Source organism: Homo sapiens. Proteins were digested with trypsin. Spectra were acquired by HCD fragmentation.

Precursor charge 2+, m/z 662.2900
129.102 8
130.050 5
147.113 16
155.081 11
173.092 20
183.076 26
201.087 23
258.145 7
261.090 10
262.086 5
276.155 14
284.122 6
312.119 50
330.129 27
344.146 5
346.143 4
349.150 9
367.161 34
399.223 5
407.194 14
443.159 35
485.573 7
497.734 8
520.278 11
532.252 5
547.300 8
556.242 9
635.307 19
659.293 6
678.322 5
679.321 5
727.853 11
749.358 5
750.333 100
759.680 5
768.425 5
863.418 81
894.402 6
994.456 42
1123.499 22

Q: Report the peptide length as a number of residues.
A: 11 amino acid residues.

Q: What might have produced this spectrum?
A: Q(deam)AEMLDDLMEK
Assignment confidence: 0.99
Also possible: none found

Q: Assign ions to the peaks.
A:
147.11	y1
276.16	y2
407.19	y3
520.28	y4
635.31	y5
750.33	y6
863.42	y7
994.46	y8
497.73	y8^2
1123.50	y9
201.09	b2
330.13	b3
129.10	y1-H2O
258.15	y2-H2O
367.16	y6-NH3^2
183.08	b2-H2O
312.12	b3-H2O
443.16	b4-H2O
556.24	b5-H2O
173.09	a2
261.09	internal EM
344.15	internal LDD

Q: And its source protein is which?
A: Adenylate kinase 2, mitochondrial (AK2, P54819), residues 107 to 117.

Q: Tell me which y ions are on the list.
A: y1, y2, y3, y4, y5, y6, y7, y8 and y9.

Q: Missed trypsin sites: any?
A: No missed sites.